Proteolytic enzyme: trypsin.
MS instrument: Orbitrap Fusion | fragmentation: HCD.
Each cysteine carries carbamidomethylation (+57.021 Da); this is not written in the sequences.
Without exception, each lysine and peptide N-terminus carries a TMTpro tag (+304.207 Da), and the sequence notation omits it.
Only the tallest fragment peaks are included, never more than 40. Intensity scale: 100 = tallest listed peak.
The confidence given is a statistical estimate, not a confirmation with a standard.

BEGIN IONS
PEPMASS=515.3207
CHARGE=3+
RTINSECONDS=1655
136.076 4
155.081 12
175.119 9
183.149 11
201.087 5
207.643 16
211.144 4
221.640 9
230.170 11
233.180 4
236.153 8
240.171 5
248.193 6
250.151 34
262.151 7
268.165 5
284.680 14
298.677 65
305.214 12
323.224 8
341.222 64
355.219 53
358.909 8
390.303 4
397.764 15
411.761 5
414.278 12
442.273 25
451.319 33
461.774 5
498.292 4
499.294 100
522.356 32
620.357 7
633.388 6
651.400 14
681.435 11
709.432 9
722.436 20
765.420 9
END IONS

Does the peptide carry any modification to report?
None.

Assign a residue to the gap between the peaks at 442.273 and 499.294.
Observed difference: 57.021. Matching residue: glycine (G). Residue mass: 57.021.

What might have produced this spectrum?
HGPLIAEAK (0.99)

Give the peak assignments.
451.319: y1, 522.356: y2, 651.400: y3, 722.436: y4, 442.273: b1, 221.640: b1++, 499.294: b2, 250.151: b2++, 298.677: b3++, 709.432: b4, 355.219: b4++, 411.761: b5++, 633.388: y3-H2O, 414.278: a1, 681.435: a4, 155.081: int. GP, 183.149: int. PL-CO, 201.087: int. AE, 211.144: int. PL, 268.165: int. GPL, 305.214: intact tag

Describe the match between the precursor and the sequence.
With a calculated m/z of 515.3199, the error comes to +1.5 ppm.

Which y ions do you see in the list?
y1, y2, y3 and y4.

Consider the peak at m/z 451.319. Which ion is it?
The annotation at m/z 451.319 is y1, which stands for the last residue (K), charge 1+.

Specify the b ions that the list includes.
b1, b2, b3, b4 and b5.